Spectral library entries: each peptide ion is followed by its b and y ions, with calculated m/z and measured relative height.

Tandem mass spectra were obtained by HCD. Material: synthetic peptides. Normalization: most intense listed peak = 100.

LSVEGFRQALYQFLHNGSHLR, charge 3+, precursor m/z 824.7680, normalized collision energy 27
175.1190	33	y1
410.7123	23	y7++
540.7885	26	y9++
683.3583	58	y6
686.3495	23	y11++
820.4172	100	y7
917.4839	28	b8
920.4899	35	y15++
933.5013	40	y8
988.5211	34	b9
1080.5697	42	y9
1101.6051	37	b10
1149.5925	23	b20++
1264.6685	30	b11
1652.8795	30	b14

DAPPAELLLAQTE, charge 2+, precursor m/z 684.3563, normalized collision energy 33
148.0604	49	y1
187.0713	9	b2
249.1081	100	y2
284.1241	11	b3
377.1667	11	y3
381.1768	3	b4
448.2038	5	y4
452.2140	2	b5
561.2878	5	y5
581.2566	12	b6
674.3719	2	y6
694.3406	15	b7
787.4560	1	y7
807.4247	20	b8
920.5088	10	b9
991.5459	5	b10
1119.6045	1	b11
1181.6412	1	y11

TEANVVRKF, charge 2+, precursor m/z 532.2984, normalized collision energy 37
166.0863	4	y1
231.0975	76	b2
294.1812	6	y2
302.1347	11	b3
324.7132	2	y5++
381.7347	6	y6++
416.1776	7	b4
417.2532	12	y7++
449.7589	1	b8++
450.2823	15	y3
481.7745	4	y8++
515.2460	3	b5
549.3508	42	y4
648.4191	29	y5
762.4621	48	y6
770.4155	1	b7
833.4992	100	y7
898.5105	1	b8
962.5418	7	y8

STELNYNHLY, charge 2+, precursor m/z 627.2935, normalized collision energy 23
182.0812	21	y1
189.0870	36	b2
295.1652	5	y2
318.1296	46	b3
412.1903	3	y6++
431.2137	18	b4
432.2242	13	y3
480.2145	4	b8++
533.2536	16	y8++
536.7565	10	b9++
545.2566	10	b5
546.2671	29	y4
583.7775	9	y9++
708.3199	5	b6
709.3304	44	y5
823.3734	100	y6
936.4574	75	y7
959.4218	8	b8
1065.5000	66	y8
1072.5059	12	b9

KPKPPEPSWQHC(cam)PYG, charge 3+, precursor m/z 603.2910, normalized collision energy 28
226.1550	39	b2
239.1026	55	y2
274.6814	3	b5++
336.1554	90	y3
339.2027	49	b6++
354.2500	13	b3
387.7291	22	b7++
431.2451	30	b8++
474.1951	8	y7++
496.1860	28	y4
566.2375	77	y9++
588.3140	16	b10++
633.2449	18	y5
656.8435	36	b11++
677.3981	74	b6
727.8115	54	y12++
736.8588	100	b12++
761.3035	11	y6
791.8590	9	y13++
840.3854	54	y14++
861.4828	9	b8
866.9169	9	b14++
947.3829	18	y7
1034.4149	15	y8
1131.4677	27	y9